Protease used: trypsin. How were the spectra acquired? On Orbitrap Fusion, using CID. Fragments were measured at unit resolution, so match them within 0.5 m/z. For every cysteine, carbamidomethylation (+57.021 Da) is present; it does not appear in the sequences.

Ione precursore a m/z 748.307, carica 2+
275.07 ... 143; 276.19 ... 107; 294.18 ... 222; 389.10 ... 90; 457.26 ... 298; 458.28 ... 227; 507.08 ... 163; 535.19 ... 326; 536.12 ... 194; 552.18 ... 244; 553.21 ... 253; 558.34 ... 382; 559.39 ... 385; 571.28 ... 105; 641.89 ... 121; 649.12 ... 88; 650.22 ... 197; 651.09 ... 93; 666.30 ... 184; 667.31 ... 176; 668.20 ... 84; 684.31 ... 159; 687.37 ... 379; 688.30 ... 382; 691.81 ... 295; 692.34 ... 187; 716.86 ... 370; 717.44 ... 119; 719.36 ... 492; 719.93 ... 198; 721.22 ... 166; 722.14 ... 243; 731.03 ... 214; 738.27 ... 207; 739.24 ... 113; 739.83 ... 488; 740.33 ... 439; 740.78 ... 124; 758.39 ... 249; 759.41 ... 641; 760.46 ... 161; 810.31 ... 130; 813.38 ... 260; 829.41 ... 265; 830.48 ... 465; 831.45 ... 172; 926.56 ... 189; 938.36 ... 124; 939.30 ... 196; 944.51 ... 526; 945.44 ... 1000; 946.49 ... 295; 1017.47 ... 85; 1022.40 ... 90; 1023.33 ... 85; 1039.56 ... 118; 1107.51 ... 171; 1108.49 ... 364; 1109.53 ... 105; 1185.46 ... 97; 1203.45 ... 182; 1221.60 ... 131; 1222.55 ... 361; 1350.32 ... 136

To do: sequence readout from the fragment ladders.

The precursor has m/z 748.307 and charge 2+, which gives a neutral mass of 1494.599 Da.

y series, read from the C-terminus, starting from water plus a proton (19.018):
y2 294.18: +275.16 = a gap that fits C(+57.02) + D, or F + K/Q, or K/Q + M(+15.99) (order open)
y3 457.26: +163.08 = Y
y4 558.34: +101.08 = T
y5 687.37: +129.03 = E
y6 758.39: +71.02 = A
y7 829.41: +71.02 = A
y8 944.51: +115.10 = D
y9 1107.51: +163.00 = Y
y10 1221.60: +114.09 = N
Intact peptide (MH+) less the final y ion: 274.01 = a gap that fits C(+57.02) + N, or H + H (order open)

b series, reading in from the N-terminus, initial value a proton (1.007):
b(n) 275.07: +274.06 = a gap that fits C(+57.02) + N, or H + H (order open)
b(n) 389.10: +114.03 = N
b(n) 552.18: +163.08 = Y
b(n) 738.27: +186.09 = a gap that fits W, or A + D, or E + G, or S + V (order open)
b(n) 938.36: +200.09 = a gap that fits A + E, or L/I + S, or T + V (order open)

Putting the steps together: <gap 274.06>NYDAAETY<gap 275.16>. This is not a full sequence.

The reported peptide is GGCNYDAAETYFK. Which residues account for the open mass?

274.06 Da is GGC(+57.02), whose residues add up to 274.074.
275.16 Da is FK, whose residues add up to 275.163.
The peptide's calculated mass is 1494.609 Da.

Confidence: confident
What each peak is: 944.51 (y8) | 558.34 (y4) | 687.37 (y5) | 535.19 (b5-NH3) | 457.26 (y3) | 829.41 (y7) | 758.39 (y6) | 552.18 (b5) | 294.18 (y2) | 738.27 (b7) | 719.93 (y12++) | 650.22 (b6-NH3) | 1107.51 (y9) | 721.22 (b7-NH3) | 275.07 (b3) | 1221.60 (y10) | 938.36 (b9) | 1185.46 (b11-NH3) | 651.09 (b6-NH3 isotope) | 1022.40 (b10-NH3) | 389.10 (b4)